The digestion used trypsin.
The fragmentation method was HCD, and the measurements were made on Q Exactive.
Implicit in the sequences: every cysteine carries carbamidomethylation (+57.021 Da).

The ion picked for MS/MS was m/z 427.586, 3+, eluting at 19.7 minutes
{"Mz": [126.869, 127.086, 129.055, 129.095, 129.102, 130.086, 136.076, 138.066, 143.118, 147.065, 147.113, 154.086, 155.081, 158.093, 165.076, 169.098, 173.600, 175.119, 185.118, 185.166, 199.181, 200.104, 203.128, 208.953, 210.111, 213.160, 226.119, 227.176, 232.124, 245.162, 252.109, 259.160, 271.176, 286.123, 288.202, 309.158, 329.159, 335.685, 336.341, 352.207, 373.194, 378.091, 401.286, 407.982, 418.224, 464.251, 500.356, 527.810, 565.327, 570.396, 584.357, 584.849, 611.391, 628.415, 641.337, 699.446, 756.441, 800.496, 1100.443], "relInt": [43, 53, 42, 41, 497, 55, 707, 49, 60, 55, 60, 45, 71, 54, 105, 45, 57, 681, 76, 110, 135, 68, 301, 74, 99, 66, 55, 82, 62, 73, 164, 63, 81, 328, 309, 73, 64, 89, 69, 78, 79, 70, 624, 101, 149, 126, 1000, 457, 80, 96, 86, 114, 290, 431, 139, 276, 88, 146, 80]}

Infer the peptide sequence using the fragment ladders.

The precursor is at m/z 427.586, its charge is 3+, and its neutral mass is 1279.736 Da.

Starting from water plus a proton (19.018), the y series reads from the C-terminus:
y1 175.119: +156.101 = R
y2 288.202: +113.083 = L/I
y3 401.286: +113.084 = L/I
y4 500.356: +99.070 = V
y5 628.415: +128.059 = Q
y6 699.446: +71.031 = A
y7 800.496: +101.050 = T
From the last y ion to the whole peptide (MH+): 480.25 = an open gap

Reading, N- to C-terminus: <480.25>TAQVLLR (unresolved stretches are given as masses). I and L are not distinguished.

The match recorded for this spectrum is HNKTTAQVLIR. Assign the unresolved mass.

HNKT weighs 480.244, for the gap of 480.25.
Peptide mass: 1279.736 Da (calculated).

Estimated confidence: 99%
Peak assignments: 158.093 = y1-17, 175.119 = y1, 185.166 = internal VL-28, 199.181 = internal LI-28, 200.104 = internal AQ, 213.160 = internal VL, 227.176 = internal LI, 232.124 = b4-18^2, 252.109 = b2, 271.176 = y2-17, 288.202 = y2, 352.207 = a3, 401.286 = y3, 500.356 = y4, 611.391 = y5-17, 628.415 = y5, 699.446 = y6, 800.496 = y7